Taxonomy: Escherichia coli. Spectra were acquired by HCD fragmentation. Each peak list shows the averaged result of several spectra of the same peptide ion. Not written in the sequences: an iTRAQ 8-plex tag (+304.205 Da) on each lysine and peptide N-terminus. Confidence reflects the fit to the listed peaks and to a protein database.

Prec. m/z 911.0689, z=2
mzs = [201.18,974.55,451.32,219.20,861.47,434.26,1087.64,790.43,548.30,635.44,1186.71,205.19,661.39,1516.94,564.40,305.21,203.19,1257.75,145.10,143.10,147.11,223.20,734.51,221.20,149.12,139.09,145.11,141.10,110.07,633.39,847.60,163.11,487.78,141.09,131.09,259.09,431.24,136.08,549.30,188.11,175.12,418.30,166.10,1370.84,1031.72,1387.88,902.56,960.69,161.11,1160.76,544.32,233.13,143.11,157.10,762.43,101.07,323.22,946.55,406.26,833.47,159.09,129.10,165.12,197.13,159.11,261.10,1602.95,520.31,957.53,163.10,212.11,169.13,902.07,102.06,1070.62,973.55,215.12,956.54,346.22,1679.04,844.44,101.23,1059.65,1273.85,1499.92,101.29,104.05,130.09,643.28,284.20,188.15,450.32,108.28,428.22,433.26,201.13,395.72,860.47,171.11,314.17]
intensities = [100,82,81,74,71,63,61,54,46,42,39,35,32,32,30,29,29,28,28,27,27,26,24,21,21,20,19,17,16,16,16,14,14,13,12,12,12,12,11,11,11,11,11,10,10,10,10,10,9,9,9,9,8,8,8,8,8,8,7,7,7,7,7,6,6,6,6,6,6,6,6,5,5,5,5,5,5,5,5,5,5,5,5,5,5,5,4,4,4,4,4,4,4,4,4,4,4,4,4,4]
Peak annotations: 451.32 (y1 +K), 564.40 (y2 +L), 635.44 (y3 +A), 734.51 (y4 +V), 847.60 (y5 +L), 960.69 (y6 +L), 1031.72 (y7 +A), 1160.76 (y8 +E), 1273.85 (y9 +L), 1387.88 (y10 +N), 434.26 (b1 +E), 548.30 (b2 +N), 661.39 (b3 +L), 790.43 (b4 +E), 861.47 (b5 +A), 974.55 (b6 +L), 1087.64 (b7 +L), 1186.71 (b8 +V), 1257.75 (b9 +A), 1370.84 (b10 +L), 844.44 (b5-NH3), 956.54 (b6-H2O), 957.53 (b6-NH3), 1070.62 (b7-NH3), 406.26 (a1), 520.31 (a2), 633.39 (a3), 762.43 (a4), 833.47 (a5), 946.55 (a6), 1059.65 (a7), 902.07 (precursor-H2O²⁺), 902.56 (precursor-NH3²⁺), 171.11 (int(VA)), 284.20 (int(LVA)), 314.17 (int(LEA)), 428.22 (int(NLEA)), 102.06 (Imm-E), 305.21 (cleaved tag), 549.30 (b2 M+1)
Sequence: ENLEALLVALK [0.99]
Modifications: only the fixed ones | Molecular formula: C69[13C]14H145N19[15N]2O23 | Theoretical neutral mass: 1820.1233 Da | Bonds covered: 10 of 10 | Protein match: Large ribosomal subunit protein uL1 (rplA, P0A7L0) | Position in protein: 187-197 | Stretches of unproven order: none